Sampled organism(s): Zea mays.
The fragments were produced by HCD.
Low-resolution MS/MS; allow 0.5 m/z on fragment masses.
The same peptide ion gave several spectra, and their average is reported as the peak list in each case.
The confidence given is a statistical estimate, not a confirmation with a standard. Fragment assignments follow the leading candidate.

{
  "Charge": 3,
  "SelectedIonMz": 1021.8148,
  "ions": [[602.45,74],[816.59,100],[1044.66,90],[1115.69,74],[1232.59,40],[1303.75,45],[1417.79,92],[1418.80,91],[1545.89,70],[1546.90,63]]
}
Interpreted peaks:
- y5, 602.45
- y7 +TL, 816.59
- y9 +DL, 1044.66
- y10 +A, 1115.69
- y12 +ST, 1303.75
- y14 +GG, 1417.79
- y16 +GA, 1545.89
- y14 isotope, 1418.80
- y16 isotope, 1546.90
Rank 1: M[Oxidation]VAHGPSFC[Carbamidomethyl]DITWGAGGSTADLTLEIANR
How sure: 75%
Other candidates: MVAHGPSFC[Carbamidomethyl]DITW[Oxidation]GAGGSTADLTLEIANR - 15%
These differ only in where the modification sits.
Source protein: Methylenetetrahydrofolate reductase (NADH) 1 (Q9SE94)
Location: 41-69